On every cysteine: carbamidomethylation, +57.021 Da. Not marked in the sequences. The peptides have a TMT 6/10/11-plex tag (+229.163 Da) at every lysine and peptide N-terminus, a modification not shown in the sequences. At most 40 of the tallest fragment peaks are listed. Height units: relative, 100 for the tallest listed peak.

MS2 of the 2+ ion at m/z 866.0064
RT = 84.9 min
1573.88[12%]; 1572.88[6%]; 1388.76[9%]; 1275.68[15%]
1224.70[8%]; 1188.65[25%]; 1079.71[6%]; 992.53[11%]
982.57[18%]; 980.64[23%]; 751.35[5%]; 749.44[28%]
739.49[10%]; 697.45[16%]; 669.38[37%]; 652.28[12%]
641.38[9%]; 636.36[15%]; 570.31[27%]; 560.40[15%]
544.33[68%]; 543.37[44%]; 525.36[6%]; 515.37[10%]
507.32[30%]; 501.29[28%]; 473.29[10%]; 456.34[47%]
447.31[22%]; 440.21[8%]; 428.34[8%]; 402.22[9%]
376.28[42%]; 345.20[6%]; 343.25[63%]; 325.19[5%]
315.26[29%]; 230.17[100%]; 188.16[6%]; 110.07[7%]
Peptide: LLSPVQDLEMK
ID confidence: 0.99
Chemical formula: C72[13C]8H137N15[15N]2O22S; Theoretical neutral mass: 1730.0054 Da; Intensity explained: 62%; Neutral mass: 1729.998 Da
Peak labels: y1 (376.28), y2 (507.32), y3 (636.36), y4 (749.44), y6 (992.53), y8 (1188.65), y9 (1275.68), y10 (1388.76), b1 (343.25), b2 (456.34), b3 (543.37), b5 (739.49), b7 (982.57), b9 (1224.70), b3-H2O (525.36), a1 (315.26), a2 (428.34), a3 (515.37), int. PVQ (325.19), int. PVQD (440.21), tag ion (230.17)

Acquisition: The study's record names Homo sapiens and Mus musculus. The sample: method: TMT isobaric labelling, high pH reversed-phase fractionation, nanoLC-MS/MS DDA; fraction: fraction 3. Enzyme: trypsin. Method used for fragmentation: HCD.